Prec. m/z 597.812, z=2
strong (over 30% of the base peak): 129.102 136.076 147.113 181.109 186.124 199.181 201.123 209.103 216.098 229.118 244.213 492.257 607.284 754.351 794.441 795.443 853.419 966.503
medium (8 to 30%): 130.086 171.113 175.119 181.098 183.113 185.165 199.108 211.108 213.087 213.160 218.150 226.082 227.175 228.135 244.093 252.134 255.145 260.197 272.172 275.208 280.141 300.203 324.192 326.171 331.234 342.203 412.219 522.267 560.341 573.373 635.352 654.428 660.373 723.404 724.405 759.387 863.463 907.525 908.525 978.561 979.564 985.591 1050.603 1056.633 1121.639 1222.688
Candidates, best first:
  EVIVFDGYPR 0.99
Mods: none; Molecular formula: C56H83N13O16; Theoretical neutral mass: 1193.6081 Da; Share of listed intensity explained: 33%; Cleavages seen: 7 of 9; Protein match: Adenylate kinase (AK, O96907); Protein's organism: Entamoeba histolytica; Neutral mass: 1193.609 Da
Ion assignments:
136.076	imm. Y
175.119	y1
201.123	a2
211.108	b2-H2O
229.118	b2
255.145	y2-NH3
272.172	y2
324.192	b3-H2O
342.203	b3
492.257	y4
607.284	y5
754.351	y6
853.419	y7
966.503	y8
Likely co-fragmented peptide: HAALEIIDLAK/2 at m/z 597.35, with y1 147.113, b2 209.103, y2 218.150, b3 280.141, y3 331.234, b5 522.267, b6 635.352, b8 863.463, y9 985.591, y10 1056.633

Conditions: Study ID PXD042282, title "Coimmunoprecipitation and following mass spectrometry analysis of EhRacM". The sample was sourced from Entamoeba histolytica HM-1:IMSS. Cleavage enzyme: trypsin. Run on Orbitrap Fusion Lumos.